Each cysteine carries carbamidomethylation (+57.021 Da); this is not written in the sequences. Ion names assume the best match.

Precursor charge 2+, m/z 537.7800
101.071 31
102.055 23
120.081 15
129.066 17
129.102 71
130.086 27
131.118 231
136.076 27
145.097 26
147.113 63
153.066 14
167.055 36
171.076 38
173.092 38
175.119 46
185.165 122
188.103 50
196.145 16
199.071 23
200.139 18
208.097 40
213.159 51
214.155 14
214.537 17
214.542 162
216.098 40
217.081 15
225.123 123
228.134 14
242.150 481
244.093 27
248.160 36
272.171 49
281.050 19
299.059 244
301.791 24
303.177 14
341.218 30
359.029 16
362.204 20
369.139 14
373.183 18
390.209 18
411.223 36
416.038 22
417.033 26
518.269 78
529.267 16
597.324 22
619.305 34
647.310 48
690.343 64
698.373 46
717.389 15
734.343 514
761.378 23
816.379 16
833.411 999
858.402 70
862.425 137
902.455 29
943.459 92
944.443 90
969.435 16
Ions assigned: y1 (175.119), y2 (303.177), y3 (390.209), y4 (518.269), y5 (647.310), y6 (734.343), y7 (833.411), b2 (242.150), b3 (341.218), y3-NH3 (373.183), y7-NH3 (816.379), y8-H2O (943.459), y8-NH3 (944.443), b2-NH3 (225.123), b4-NH3 (411.223), a2 (214.155), precursor-NH3(2+) (529.267), int(QS-CO) (188.103), int(SE-H2O) (199.071), int(QV-CO) (200.139), int(QS) (216.098), int(SE) (217.081), int(QV) (228.134), immonium Q (101.071), immonium E (102.055)
Leading candidate: LQVSEQSQR (confident)
Elemental formula: C43H75N15O17 | Monoisotopic mass: 1073.5465 Da | Matched intensity: 59% | Cleavages seen: 7 of 8 | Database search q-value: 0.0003 | Protein: Motile sperm domain-containing protein 1 (MOSPD1, Q9UJG1) | Organism: Homo sapiens | Observed mass: 1073.545 Da

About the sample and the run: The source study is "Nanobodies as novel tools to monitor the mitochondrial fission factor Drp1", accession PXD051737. This sample is of Homo sapiens origin. Experimental condition: strain: HEK293; material: cell lysate pull-down (bound fraction); extract: nanotrap immunoprecipitation. enzyme=trypsin. MS used: Q Exactive HF. Where isotope peaks gave a fragment's charge, it was converted to its singly charged m/z.